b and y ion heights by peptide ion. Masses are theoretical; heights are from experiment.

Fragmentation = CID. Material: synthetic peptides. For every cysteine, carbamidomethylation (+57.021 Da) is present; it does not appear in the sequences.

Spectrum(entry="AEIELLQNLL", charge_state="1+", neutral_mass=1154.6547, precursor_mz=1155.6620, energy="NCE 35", masses=[487.287, 556.298, 600.372, 669.382, 713.456, 797.440, 842.498, 911.483, 955.582, 1024.567], heights=[3, 4, 4, 12, 2, 8, 2, 20, 1, 100], label=["y4+", "b5+", "y5+", "b6+", "y6+", "b7+", "y7+", "b8+", "y8+", "b9+"])

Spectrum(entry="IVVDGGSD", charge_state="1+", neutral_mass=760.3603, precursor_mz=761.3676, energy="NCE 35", masses=[221.077, 278.098, 312.228, 335.120, 427.255, 450.147, 484.277, 541.298, 549.215, 628.330, 648.284], heights=[3, 3, 3, 5, 23, 52, 14, 57, 100, 44, 5], label=["y2+", "y3+", "b3+", "y4+", "b4+", "y5+", "b5+", "b6+", "y6+", "b7+", "y7+"])

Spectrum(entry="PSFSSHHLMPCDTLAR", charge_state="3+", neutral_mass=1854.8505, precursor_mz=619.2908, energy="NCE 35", masses=[185.092, 230.648, 288.161, 322.145, 359.240, 368.176, 390.675, 416.703, 419.193, 447.217, 460.288, 482.223, 506.225, 512.737, 538.765, 561.263, 575.315, 607.294, 641.279, 643.283, 675.824, 698.792, 719.340, 735.345, 762.856, 780.342, 805.858, 832.398, 836.390, 841.377, 879.906, 893.426, 963.439, 1024.467, 1076.523], heights=[2, 2, 3, 2, 2, 3, 13, 83, 4, 58, 13, 12, 3, 83, 2, 4, 12, 31, 2, 6, 4, 12, 11, 12, 27, 9, 6, 100, 63, 6, 41, 8, 25, 29, 7], label=["b2+", "y4++", "y5++", "b6++", "y3+", "y6++", "b7++", "y7++", "b4+", "b8++", "y4+", "y8++", "b5+", "b9++", "y9++", "b10++", "y5+", "y10++", "b11++", "b6+", "y11++", "b12++", "y12++", "y6+", "y13++", "b7+", "b14++", "y7+", "y14++", "b15++", "y15++", "b8+", "y8+", "b9+", "y9+"])

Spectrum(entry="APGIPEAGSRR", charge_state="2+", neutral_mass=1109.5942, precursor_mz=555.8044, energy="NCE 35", masses=[169.097, 175.119, 226.119, 273.659, 339.203, 386.707, 443.249, 468.749, 471.759, 475.274, 520.286, 546.311, 565.298, 675.353, 772.406, 936.490, 942.512], heights=[2, 7, 10, 4, 14, 38, 10, 1, 51, 2, 20, 100, 4, 1, 47, 13, 2], label=["b2+", "y1+", "b3+", "y5++", "b4+", "y7++", "y8++", "b10++", "y9++", "y4+", "y10++", "y5+", "b6+", "y6+", "y7+", "b10+", "y9+"])

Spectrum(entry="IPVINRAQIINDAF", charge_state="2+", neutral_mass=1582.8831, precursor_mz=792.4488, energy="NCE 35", masses=[237.123, 310.213, 423.297, 446.772, 466.193, 503.314, 537.340, 559.856, 579.277, 581.304, 616.877, 674.391, 687.380, 692.361, 693.441, 709.909, 735.907, 764.478, 820.420, 891.457, 892.536, 1005.620, 1047.558, 1118.704, 1161.601, 1232.747, 1274.685, 1347.774, 1373.754], heights=[1, 5, 4, 5, 10, 11, 2, 11, 16, 1, 13, 100, 4, 15, 13, 66, 14, 16, 6, 6, 56, 71, 5, 67, 9, 7, 9, 1, 4], label=["y2+", "b3+", "b4+", "b8++", "y4+", "b9++", "b5+", "b10++", "y5+", "y10++", "b11++", "b12++", "y12++", "y6+", "b6+", "b13++", "y13++", "b7+", "y7+", "y8+", "b8+", "b9+", "y9+", "b10+", "y10+", "b11+", "y11+", "b12+", "y12+"])

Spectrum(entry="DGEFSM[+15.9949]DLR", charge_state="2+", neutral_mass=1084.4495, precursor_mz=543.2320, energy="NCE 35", masses=[173.056, 175.119, 288.203, 302.098, 392.687, 403.230, 449.167, 457.208, 485.719, 536.199, 550.265, 637.297, 683.234, 784.366, 798.261, 911.345, 913.408], heights=[6, 7, 24, 36, 17, 18, 29, 14, 14, 4, 13, 92, 15, 100, 17, 10, 2], label=["b2+", "y1+", "y2+", "b3+", "y6++", "y3+", "b4+", "y7++", "y8++", "b5+", "y4+", "y5+", "b6+", "y6+", "b7+", "b8+", "y7+"])